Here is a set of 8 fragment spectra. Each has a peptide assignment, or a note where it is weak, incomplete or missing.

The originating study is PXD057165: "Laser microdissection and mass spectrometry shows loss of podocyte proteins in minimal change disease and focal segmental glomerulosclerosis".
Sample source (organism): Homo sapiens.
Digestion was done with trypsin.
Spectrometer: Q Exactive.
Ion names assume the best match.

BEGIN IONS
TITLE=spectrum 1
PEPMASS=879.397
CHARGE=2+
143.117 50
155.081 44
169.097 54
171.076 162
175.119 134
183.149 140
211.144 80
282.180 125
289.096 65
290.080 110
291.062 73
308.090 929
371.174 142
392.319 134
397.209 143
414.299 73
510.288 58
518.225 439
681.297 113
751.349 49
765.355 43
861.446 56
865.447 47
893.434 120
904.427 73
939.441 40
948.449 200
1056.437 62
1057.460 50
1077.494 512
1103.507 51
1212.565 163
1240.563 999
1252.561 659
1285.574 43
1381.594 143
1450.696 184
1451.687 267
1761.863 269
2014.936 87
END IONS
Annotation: y(2) 308.090, y(4) 518.225, y(5) 681.297, y(10) 1285.574, b(8) 948.449, b(9) 1077.494, b(10) 1240.563, b(12) 1450.696, y(2)-H2O 290.080, a(10) 1212.565, int. PI-CO 183.149, int. PI 211.144, int. C[Carbamidomethyl]Q 289.096, int. PIC[Carbamidomethyl] 371.174
Best hit: AIC[Carbamidomethyl]QEGK[Methyl]FEYPIC[Carbamidomethyl]E
P(correct): 0.30
Other contenders: AIC[Carbamidomethyl]QE[Methyl]GKFEYPIC[Carbamidomethyl]E [0.10]; none of these [0.60]
Same sequence; the site is what is uncertain.

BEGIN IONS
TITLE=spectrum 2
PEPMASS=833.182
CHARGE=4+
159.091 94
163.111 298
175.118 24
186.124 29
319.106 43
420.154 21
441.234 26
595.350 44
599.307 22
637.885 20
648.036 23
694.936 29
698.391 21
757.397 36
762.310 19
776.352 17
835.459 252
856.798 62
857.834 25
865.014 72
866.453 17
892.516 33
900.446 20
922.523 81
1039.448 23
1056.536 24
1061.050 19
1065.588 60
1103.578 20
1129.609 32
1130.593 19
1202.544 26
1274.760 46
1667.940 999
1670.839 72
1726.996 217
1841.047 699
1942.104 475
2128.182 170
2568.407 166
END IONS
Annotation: y(1) 175.118, y(12) 1274.760, y(12)^2 637.885, y(17) 1726.996, y(18)^2 892.516, y(18)^3 595.350, y(19) 1841.047, y(20) 1942.104, y(20)^3 648.036, y(21) 2128.182, y(25) 2568.407, y(25)^3 856.798, b(3) 319.106, b(4) 420.154, b(8) 762.310, b(12) 1202.544, int. PTLE 441.234, W immonium 159.091
Best hit: C[Carbamidomethyl]SATGSPTPTLEWTGGPGGQLPAK[Methyl]AQIHGGILR
P(correct): 0.35
Other contenders: none of these [0.65]

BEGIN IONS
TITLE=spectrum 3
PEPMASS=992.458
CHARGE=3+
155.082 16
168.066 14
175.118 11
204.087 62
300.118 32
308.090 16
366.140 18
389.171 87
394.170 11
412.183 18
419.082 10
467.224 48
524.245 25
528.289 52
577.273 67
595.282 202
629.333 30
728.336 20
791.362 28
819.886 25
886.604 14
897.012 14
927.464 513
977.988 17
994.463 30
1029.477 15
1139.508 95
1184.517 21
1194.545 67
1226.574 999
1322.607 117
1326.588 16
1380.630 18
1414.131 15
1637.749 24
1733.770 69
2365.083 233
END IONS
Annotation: y(1) 175.118, y(6) 528.289, y(7) 629.333, y(10) 927.464, y(13) 1226.574, b(2) 155.082, b(6) 467.224, b(7) 524.245, b(8) 595.282, b(14) 1194.545, b(15) 1322.607, b(8)-H2O 577.273, b(13)-H2O 1029.477, int. GEP[Oxidation] 300.118
Best hit: GPP[Oxidation]GAAGAP[Oxidation]GPQGFQGP[Oxidation]AGEP[Oxidation]GEP[Oxidation]GQTGPAGAR
P(correct): 0.35
Other contenders: none of these [0.65]

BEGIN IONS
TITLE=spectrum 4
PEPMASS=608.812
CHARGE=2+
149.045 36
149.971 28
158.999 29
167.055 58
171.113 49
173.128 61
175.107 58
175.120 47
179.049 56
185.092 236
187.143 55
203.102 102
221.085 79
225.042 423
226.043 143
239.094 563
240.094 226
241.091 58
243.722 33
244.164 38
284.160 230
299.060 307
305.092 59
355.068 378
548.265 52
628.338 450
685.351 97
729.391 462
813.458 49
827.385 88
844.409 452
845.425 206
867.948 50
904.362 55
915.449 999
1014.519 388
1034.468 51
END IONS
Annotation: y(1) 175.120, y(5) 628.338, y(6) 729.391, y(7) 844.409, y(8) 915.449, y(9) 1014.519, b(2) 203.102, y(7)-NH3 827.385, b(2)-H2O 185.092, b(3)-H2O 284.160, a(2) 175.107, int. VA 171.113
Best hit: TTVADTPENLR
P(correct): 0.99

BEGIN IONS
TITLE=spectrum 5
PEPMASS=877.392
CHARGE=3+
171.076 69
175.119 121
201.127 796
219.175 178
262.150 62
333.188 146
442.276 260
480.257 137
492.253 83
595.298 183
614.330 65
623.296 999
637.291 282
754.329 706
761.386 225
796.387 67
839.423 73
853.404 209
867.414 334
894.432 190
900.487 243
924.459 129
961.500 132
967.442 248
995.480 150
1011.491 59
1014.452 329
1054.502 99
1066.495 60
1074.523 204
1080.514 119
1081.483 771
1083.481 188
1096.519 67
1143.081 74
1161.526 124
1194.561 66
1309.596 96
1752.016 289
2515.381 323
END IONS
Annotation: y(1) 175.119, y(2) 262.150, y(3) 333.188, y(4) 480.257, y(6) 754.329, y(7) 853.404, y(8) 967.442, y(9) 1081.483, y(10) 1194.561, b(4) 492.253, b(5) 623.296, b(7) 867.414, b(8) 1014.452, b(9) 1161.526, a(5) 595.298, a(7) 839.423
Best hit: RFSTMPFM[Oxidation]FC[Carbamidomethyl]NINNVC[Carbamidomethyl]NFASR as its M+1 isotope
P(correct): 0.95

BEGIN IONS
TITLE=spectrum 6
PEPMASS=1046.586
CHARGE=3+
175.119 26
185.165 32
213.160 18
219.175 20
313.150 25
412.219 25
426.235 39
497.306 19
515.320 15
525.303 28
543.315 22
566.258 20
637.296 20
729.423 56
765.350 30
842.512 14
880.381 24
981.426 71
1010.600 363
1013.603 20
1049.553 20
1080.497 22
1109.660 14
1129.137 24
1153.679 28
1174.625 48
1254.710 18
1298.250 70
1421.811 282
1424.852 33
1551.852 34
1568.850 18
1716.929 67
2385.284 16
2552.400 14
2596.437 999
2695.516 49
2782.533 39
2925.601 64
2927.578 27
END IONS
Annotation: y(1) 175.119, y(7) 729.423, y(8) 842.512, y(10) 1010.600, y(11) 1109.660, y(15) 1421.811, y(24) 2385.284, y(30) 2925.601, b(2) 213.160, b(6) 543.315, b(17) 1716.929, b(5)-H2O 426.235, b(6)-H2O 525.303, a(2) 185.165, a(6) 515.320, int. PAGS 313.150, int. PAGSV 412.219
Best hit: VLGSSVPLEASVLVTIEPAGSVPALGVTPTVR and a sodium ion in place of a proton (+21.982 Da), position not fixed by the fragments
P(correct): 0.40
Other contenders: none of these [0.60]

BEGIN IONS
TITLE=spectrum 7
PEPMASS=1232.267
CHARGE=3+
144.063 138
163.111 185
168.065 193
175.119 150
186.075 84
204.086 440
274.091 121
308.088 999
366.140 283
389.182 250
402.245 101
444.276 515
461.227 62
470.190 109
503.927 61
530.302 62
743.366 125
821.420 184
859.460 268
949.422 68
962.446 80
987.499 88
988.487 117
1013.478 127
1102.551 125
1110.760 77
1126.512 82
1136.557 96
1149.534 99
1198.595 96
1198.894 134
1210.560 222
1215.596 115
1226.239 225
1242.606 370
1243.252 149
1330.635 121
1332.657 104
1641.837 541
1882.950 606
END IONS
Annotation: y(1) 175.119, y(3) 402.245, y(4) 530.302, y(7) 859.460, y(9) 1102.551, y(11) 1330.635, y(14) 1641.837, y(14)^2 821.420, y(17) 1882.950, b(7) 743.366, y(10)-NH3 1198.595, parent-NH3^3 1226.239
Best hit: FPGDQVVN[Deamidated]GAGPELSTGPSPGSPTLDIDQSIEQLNR as its M+1 isotope
P(correct): 0.90

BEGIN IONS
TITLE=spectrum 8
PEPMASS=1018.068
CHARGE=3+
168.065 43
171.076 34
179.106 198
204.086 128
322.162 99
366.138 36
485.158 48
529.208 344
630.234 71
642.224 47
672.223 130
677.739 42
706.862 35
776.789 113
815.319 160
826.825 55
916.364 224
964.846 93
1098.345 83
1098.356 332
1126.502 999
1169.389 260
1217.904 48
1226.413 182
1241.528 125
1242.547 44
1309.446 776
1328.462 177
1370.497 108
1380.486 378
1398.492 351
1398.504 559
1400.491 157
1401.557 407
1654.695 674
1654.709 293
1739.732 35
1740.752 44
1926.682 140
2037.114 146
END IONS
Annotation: y(4) 630.234, y(6) 815.319, y(7) 916.364, y(9) 1126.502, y(10) 1241.528, y(11) 1401.557, y(14) 1654.709, b(5) 672.223, b(7)^2 485.158, b(8) 1098.356, b(9) 1169.389, b(10) 1226.413, b(12) 1398.504, b(14)^2 776.789, b(17) 1926.682, b(11)-H2O 1309.446, b(12)-H2O 1380.486, a(12) 1370.497, int. PGVC[Carbamidomethyl]D 529.208
Best hit: C[Pyro-carbamidomethyl]RPC[Carbamidomethyl]DC[Carbamidomethyl]HEAGTAPGVC[Carbamidomethyl]DPLTGQC[Carbamidomethyl]YC[Carbamidomethyl]K
P(correct): 0.70
Other contenders: none of these [0.30]